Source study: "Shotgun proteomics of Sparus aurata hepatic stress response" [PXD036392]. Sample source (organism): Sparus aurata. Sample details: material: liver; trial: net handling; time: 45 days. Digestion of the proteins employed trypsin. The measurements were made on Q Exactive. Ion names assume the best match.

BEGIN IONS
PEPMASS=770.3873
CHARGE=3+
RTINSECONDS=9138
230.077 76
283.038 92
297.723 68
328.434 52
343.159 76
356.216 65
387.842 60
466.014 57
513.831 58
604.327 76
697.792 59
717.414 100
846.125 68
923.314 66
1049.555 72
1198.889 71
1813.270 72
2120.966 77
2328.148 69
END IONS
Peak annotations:
- y(5), 604.327
- y(6) +I, 717.414
- y(9) +ANF, 1049.555
- b(2) +ND, 230.077
- b(3) +L, 343.159
- int(IIE), 356.216
Leading candidate: NDLSPMFLDQVANFIIENTK 90%
Modifications: none | Formula: C103H161N25O33S | Monoisotopic mass: 2308.1409 Da | Mass error: -0.4 ppm | Protein: Phospholipase A2-activating protein (PLAA, A0A671YXC1) | Location: 436-455 | Neutral mass: 2308.140 Da